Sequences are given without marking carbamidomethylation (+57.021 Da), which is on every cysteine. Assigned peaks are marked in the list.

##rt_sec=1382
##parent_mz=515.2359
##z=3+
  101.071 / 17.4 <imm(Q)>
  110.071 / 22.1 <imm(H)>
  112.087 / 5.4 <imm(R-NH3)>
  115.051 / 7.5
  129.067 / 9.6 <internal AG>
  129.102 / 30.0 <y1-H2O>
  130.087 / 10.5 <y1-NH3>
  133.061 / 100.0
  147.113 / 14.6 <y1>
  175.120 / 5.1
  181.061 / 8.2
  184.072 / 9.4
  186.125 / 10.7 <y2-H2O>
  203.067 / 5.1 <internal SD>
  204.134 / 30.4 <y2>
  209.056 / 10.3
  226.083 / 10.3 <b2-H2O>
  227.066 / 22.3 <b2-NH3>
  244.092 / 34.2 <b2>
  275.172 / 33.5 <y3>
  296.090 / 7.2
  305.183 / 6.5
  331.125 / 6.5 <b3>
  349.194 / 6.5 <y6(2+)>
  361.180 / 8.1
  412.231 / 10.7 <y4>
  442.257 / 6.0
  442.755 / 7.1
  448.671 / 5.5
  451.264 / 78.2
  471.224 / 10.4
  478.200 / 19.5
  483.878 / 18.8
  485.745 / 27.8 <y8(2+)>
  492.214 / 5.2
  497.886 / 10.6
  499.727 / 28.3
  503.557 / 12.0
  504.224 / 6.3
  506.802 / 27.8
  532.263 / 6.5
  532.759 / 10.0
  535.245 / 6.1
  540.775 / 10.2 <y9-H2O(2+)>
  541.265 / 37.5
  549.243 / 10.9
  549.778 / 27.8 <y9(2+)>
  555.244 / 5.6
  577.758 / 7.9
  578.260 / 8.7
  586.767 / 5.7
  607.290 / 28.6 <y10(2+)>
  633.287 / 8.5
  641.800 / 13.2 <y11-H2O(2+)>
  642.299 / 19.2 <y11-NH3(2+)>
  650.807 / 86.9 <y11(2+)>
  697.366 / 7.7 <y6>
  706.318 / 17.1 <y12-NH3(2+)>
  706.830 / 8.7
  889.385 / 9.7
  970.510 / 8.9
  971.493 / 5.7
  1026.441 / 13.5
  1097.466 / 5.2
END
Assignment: DQSDQCLREHAGK
Match confidence: near certain
Modified residues: only the fixed ones | Calculated monoisotopic mass: 1542.6845 Da | Precursor error: +0.9 ppm | Share of listed intensity explained: 48% | Bond coverage: 9 of 12 | Protein: Methylcrotonoyl-CoA carboxylase subunit alpha, mitochondrial (Mccc1, Q99MR8) | Position in protein: 181-193 | Precursor neutral mass: 1542.686 Da

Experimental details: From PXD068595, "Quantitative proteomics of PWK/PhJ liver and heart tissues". The sample was prepared from Mus musculus. Study of the PWK/PhJ mouse as a model of diet-induced steatohepatitis with cardiac dysfunction. Male and female mice housed at thermoneutral or room temperature were fed chow or Western diet, and liver and heart tissues were profiled by label-free proteomics. Sample conditions: strain: PWK/PhJ; material: heart. Proteins were cut into peptides with trypsin. Fragmentation by HCD; spectra measured on Orbitrap Exploris 480.